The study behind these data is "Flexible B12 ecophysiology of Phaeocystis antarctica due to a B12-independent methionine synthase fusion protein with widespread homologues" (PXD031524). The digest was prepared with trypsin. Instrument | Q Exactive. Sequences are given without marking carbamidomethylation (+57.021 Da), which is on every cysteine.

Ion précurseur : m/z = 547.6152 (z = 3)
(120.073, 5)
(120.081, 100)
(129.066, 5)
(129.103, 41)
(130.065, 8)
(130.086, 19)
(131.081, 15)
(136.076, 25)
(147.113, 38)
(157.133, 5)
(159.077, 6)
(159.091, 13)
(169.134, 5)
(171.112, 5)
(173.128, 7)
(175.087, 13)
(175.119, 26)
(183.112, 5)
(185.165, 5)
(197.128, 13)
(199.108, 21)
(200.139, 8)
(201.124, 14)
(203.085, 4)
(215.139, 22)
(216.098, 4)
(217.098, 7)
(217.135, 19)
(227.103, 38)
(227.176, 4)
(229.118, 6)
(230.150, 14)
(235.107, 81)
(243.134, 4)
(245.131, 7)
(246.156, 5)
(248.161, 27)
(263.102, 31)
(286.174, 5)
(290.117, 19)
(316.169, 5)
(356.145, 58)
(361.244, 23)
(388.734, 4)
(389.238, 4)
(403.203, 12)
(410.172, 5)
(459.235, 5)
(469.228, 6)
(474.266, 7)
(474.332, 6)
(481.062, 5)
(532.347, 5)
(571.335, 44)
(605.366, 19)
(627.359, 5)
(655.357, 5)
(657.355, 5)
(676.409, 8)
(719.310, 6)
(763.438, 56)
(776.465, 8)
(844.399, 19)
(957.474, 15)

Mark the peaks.
147.113 [y1], 248.161 [y2], 361.244 [y3], 474.332 [y4], 605.366 [y5], 676.409 [y6], 763.438 [y7], 263.102 [b2], 410.172 [b3], 129.103 [y1-H2O], 130.086 [y1-NH3], 230.150 [y2-H2O], 235.107 [a2], 131.081 [internal SA-CO], 159.077 [internal SA], 173.128 [internal IS-CO], 183.112 [internal IS-H2O], 197.128 [internal LT-H2O], 199.108 [internal PE-CO], 201.124 [internal IS], 203.085 [internal AM], 215.139 [internal LT], 227.103 [internal PE], 227.176 [internal IL], 243.134 [internal EI], 245.131 [internal MI], 290.117 [internal SAM], 316.169 [internal AMI], 356.145 [internal PEE], 403.203 [internal ISAM], 469.228 [internal PEEI], 120.081 [F immonium]

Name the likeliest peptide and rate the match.
DFFPEEISAMILTK
ID confidence: very high